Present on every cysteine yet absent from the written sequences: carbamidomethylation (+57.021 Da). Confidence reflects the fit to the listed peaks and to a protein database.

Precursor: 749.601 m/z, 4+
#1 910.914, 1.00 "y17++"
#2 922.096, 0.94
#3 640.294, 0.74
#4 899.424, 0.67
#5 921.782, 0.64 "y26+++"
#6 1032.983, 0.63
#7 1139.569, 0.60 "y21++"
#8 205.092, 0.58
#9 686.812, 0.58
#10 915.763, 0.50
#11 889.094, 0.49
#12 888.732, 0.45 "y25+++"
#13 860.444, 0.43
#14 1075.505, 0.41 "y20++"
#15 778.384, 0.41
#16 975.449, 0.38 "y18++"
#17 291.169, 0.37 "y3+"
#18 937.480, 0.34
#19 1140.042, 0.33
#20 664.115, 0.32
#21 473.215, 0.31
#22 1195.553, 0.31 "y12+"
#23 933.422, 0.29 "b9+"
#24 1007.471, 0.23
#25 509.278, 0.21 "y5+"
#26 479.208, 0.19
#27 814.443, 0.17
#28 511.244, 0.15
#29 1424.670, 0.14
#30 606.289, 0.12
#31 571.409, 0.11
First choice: TMVADAEKSLEYFSEVKEADDAGAFGSK (very likely, 90%)
Modified residues: none
Formula: C130H199N31O48S
Calculated monoisotopic mass: 2994.3804 Da
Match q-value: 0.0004
Species: Chlamydomonas reinhardtii
Order not shown by the fragments: T1-M2, A4-E7, Y12-V16, K17-G23, A24-F25, G26-K28

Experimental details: Sample source (organism): Chlamydomonas reinhardtii. Proteins were proteolysed with trypsin. MS/MS acquired on Q Exactive.